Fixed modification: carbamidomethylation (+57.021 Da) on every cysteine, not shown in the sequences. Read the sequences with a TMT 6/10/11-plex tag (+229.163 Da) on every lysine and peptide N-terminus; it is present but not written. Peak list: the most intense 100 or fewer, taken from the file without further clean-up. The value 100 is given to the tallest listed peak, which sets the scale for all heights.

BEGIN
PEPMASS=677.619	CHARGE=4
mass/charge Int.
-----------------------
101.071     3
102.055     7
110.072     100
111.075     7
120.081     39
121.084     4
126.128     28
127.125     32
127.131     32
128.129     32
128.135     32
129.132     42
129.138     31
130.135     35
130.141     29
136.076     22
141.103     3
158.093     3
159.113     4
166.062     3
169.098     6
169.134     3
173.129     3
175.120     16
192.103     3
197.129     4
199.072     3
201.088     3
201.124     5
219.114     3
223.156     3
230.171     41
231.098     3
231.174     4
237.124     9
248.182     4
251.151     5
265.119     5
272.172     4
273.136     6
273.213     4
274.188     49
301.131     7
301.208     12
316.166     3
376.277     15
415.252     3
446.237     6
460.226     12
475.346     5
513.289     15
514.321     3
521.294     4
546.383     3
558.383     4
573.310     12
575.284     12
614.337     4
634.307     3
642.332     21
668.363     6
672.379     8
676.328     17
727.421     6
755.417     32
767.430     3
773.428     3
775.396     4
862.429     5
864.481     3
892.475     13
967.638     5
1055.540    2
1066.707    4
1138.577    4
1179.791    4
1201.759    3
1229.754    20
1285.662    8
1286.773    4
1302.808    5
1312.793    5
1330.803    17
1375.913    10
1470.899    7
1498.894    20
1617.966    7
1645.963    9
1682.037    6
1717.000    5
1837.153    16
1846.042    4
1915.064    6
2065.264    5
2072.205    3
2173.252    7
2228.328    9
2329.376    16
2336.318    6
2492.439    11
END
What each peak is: 175.120 = y1 +R; 274.188 = y2 +V; 446.237 = y4 +GD; 575.284 = y5 +E; 775.396 = y7 +VT; 862.429 = y8 +S; 460.226 = b2 +DD; 573.310 = b3 +L; 672.379 = b4 +V; 773.428 = b5 +T; 1229.754 = b7 +VK; 1330.803 = b8 +T; 1498.894 = b10 +PA; 1645.963 = b11 +F; 1717.000 = b12 +A; 1846.042 = b13 +E; 158.093 = y1-NH3; 755.417 = b5-H2O; 1312.793 = b8-H2O; 1915.064 = b14-H2O; 1201.759 = a7; 1302.808 = a8; 1470.899 = a10; 1617.966 = a11; 316.166 = int. PAF; 558.383 = int. TVK; 102.055 = imm(E); 120.081 = imm(F); 230.171 = intact tag; 126.128 = reporter ion; 127.125 = reporter ion; 127.131 = reporter ion; 128.129 = reporter ion; 128.135 = reporter ion; 129.132 = reporter ion; 129.138 = reporter ion; 130.135 = reporter ion; 130.141 = reporter ion; 121.084 = imm(F) isotope; 231.174 = intact tag isotope
Suggested sequence: DDLVTVKTPAFAESVTEGDVR
Confidence: 0.99
Competing matches: -
Modifications: only the fixed ones
Elemental formula: C113[13C]8H197N27[15N]2O40
Share of listed intensity explained: 58%
Protein: Dihydrolipoyllysine-residue succinyltransferase component of 2-oxoglutarate dehydrogenase complex, mitochondrial (DLST, P36957)
Protein's organism: Homo sapiens
Order not fixed by the main ion series: D1-D2, V6-K7, P9-A10, V15-T16, G18-D19

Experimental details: Sample species: Homo sapiens. Conditions of this sample: strain: iPSC line with NKX2-1 GFP and SFTPC tdTomato reporters; material: iPSC-derived alveolar epithelial type 2 cells; genotype: doxycycline-inducible KRAS G12D in AAVS1; extract: whole proteome; tmt mix: doxycycline vs vehicle. Digestion protease: trypsin. The experiment used Q Exactive HF-X as its mass spectrometer. Multiply charged fragments may be listed at their singly charged m/z, since the data were charge-deconvoluted.